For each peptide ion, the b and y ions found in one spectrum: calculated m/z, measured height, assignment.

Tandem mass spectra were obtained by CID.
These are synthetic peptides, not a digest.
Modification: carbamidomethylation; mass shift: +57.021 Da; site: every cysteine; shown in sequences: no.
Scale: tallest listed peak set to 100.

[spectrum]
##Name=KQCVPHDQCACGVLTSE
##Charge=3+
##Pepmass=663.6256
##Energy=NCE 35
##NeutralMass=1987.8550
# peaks
1. 209.099(1%) (b3²⁺)
2. 235.092(12%) (y2)
3. 257.161(1%) (b2)
4. 307.160(1%) (b5²⁺)
5. 336.140(11%) (y3)
6. 375.689(1%) (b6²⁺)
7. 417.191(1%) (b3)
8. 433.203(2%) (b7²⁺)
9. 449.224(16%) (y4)
10. 497.232(3%) (b8²⁺)
11. 516.260(7%) (b4)
12. 548.293(5%) (y5)
13. 577.247(5%) (b9²⁺)
14. 605.314(7%) (y6)
15. 612.766(4%) (b10²⁺)
16. 613.313(9%) (b5)
17. 692.781(8%) (b11²⁺)
18. 721.292(5%) (b12²⁺)
19. 737.308(7%) (y13²⁺)
20. 750.372(2%) (b6)
21. 765.345(3%) (y7)
22. 770.826(100%) (b13²⁺)
23. 786.843(1%) (y14²⁺)
24. 827.368(92%) (b14²⁺)
25. 836.382(2%) (y8)
26. 865.398(4%) (b7)
27. 877.892(98%) (b15²⁺)
28. 921.408(34%) (b16²⁺)
29. 930.887(17%) (y16²⁺)
30. 993.457(1%) (b8)
31. 996.412(1%) (y9)
32. 1124.471(1%) (y10)
33. 1153.488(1%) (b9)
34. 1239.498(1%) (y11)

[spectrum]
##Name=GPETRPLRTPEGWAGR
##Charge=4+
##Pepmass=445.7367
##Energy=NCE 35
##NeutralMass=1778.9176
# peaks
1. 152.092(1%) (y3²⁺)
2. 155.081(3%) (b2)
3. 175.119(1%) (y1)
4. 232.140(2%) (y2)
5. 245.132(1%) (y4²⁺)
6. 271.140(3%) (b5²⁺)
7. 273.643(1%) (y5²⁺)
8. 284.124(1%) (b3)
9. 303.175(7%) (b8³⁺)
10. 303.178(7%) (y3)
11. 319.666(1%) (b6²⁺)
12. 338.164(1%) (y6²⁺)
13. 343.846(1%) (y9³⁺)
14. 369.209(1%) (b10³⁺)
15. 376.208(1%) (b7²⁺)
16. 385.172(1%) (b4)
17. 386.690(1%) (y7²⁺)
18. 412.223(3%) (b11³⁺)
19. 413.891(5%) (y11³⁺)
20. 431.230(1%) (b12³⁺)
21. 437.214(5%) (y8²⁺)
22. 454.259(1%) (b8²⁺)
23. 465.925(2%) (y12³⁺)
24. 489.257(1%) (y4)
25. 493.256(4%) (b13³⁺)
26. 499.608(30%) (y13³⁺)
27. 504.783(1%) (b9²⁺)
28. 515.265(1%) (y9²⁺)
29. 541.273(3%) (b5)
30. 542.622(100%) (y14³⁺)
31. 546.278(4%) (y5)
32. 553.309(1%) (b10²⁺)
33. 571.807(1%) (y10²⁺)
34. 574.973(3%) (y15³⁺)
35. 617.831(3%) (b11²⁺)
36. 620.333(10%) (y11²⁺)
37. 638.326(1%) (b6)
38. 646.341(8%) (b12²⁺)
39. 675.321(1%) (y6)
40. 698.384(1%) (y12²⁺)
41. 739.381(2%) (b13²⁺)
42. 751.410(1%) (b7)
43. 772.374(1%) (y7)
44. 803.410(1%) (b15²⁺)
45. 813.429(1%) (y14²⁺)
46. 873.421(1%) (y8)
47. 1105.611(1%) (b10)

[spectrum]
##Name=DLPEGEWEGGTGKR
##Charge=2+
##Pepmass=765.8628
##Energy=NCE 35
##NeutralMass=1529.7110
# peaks
1. 229.118(1%) (b2)
2. 303.214(1%) (y2)
3. 326.171(1%) (b3)
4. 352.688(1%) (y7²⁺)
5. 360.235(1%) (y3)
6. 445.728(1%) (y8²⁺)
7. 455.214(1%) (b4)
8. 461.283(1%) (y4)
9. 510.249(1%) (y9²⁺)
10. 512.235(1%) (b5)
11. 518.305(1%) (y5)
12. 575.326(9%) (y6)
13. 603.281(2%) (y11²⁺)
14. 641.278(1%) (b6)
15. 651.807(100%) (y12²⁺)
16. 678.807(1%) (b13²⁺)
17. 704.369(5%) (y7)
18. 708.349(33%) (y13²⁺)
19. 827.357(1%) (b7)
20. 890.448(11%) (y8)
21. 956.400(1%) (b8)
22. 1013.421(1%) (b9)
23. 1019.490(2%) (y9)
24. 1070.443(1%) (b10)
25. 1076.512(8%) (y10)
26. 1171.490(1%) (b11)
27. 1205.555(2%) (y11)
28. 1228.512(1%) (b12)
29. 1302.607(5%) (y12)
30. 1356.607(1%) (b13)
31. 1415.691(1%) (y13)

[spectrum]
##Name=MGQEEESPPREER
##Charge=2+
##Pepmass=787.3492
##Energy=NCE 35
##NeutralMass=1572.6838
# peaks
1. 304.162(60%) (y2)
2. 317.128(5%) (b3)
3. 392.209(6%) (y6²⁺)
4. 433.204(9%) (y3)
5. 435.725(32%) (y7²⁺)
6. 446.170(7%) (b4)
7. 500.246(21%) (y8²⁺)
8. 564.768(43%) (y9²⁺)
9. 571.251(1%) (b10²⁺)
10. 575.213(8%) (b5)
11. 589.305(2%) (y4)
12. 629.289(6%) (y10²⁺)
13. 686.358(16%) (y5)
14. 693.318(8%) (y11²⁺)
15. 704.256(15%) (b6)
16. 721.829(10%) (y12²⁺)
17. 783.411(1%) (y6)
18. 791.288(1%) (b7)
19. 870.443(63%) (y7)
20. 888.340(2%) (b8)
21. 985.393(1%) (b9)
22. 999.485(11%) (y8)
23. 1128.528(3%) (y9)
24. 1141.494(12%) (b10)
25. 1257.571(2%) (y10)
26. 1270.537(100%) (b11)
27. 1399.579(43%) (b12)
28. 1442.651(1%) (y12)

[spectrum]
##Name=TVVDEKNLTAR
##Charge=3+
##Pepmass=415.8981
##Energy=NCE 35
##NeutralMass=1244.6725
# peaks
1. 174.106(12%) (y3²⁺)
2. 175.119(3%) (y1)
3. 201.123(100%) (b2)
4. 230.648(1%) (y4²⁺)
5. 246.156(6%) (y2)
6. 287.669(2%) (y5²⁺)
7. 300.192(7%) (b3)
8. 336.682(3%) (b6²⁺)
9. 347.204(25%) (y3)
10. 351.716(3%) (y6²⁺)
11. 393.703(1%) (b7²⁺)
12. 415.219(1%) (b4)
13. 416.238(7%) (y7²⁺)
14. 450.245(5%) (b8²⁺)
15. 460.288(8%) (y4)
16. 473.751(83%) (y8²⁺)
17. 500.769(2%) (b9²⁺)
18. 536.288(1%) (b10²⁺)
19. 544.261(2%) (b5)
20. 572.820(18%) (y10²⁺)
21. 574.331(15%) (y5)
22. 672.356(3%) (b6)
23. 702.426(1%) (y6)
24. 786.399(3%) (b7)
25. 831.468(1%) (y7)
26. 899.483(1%) (b8)
27. 946.495(1%) (y8)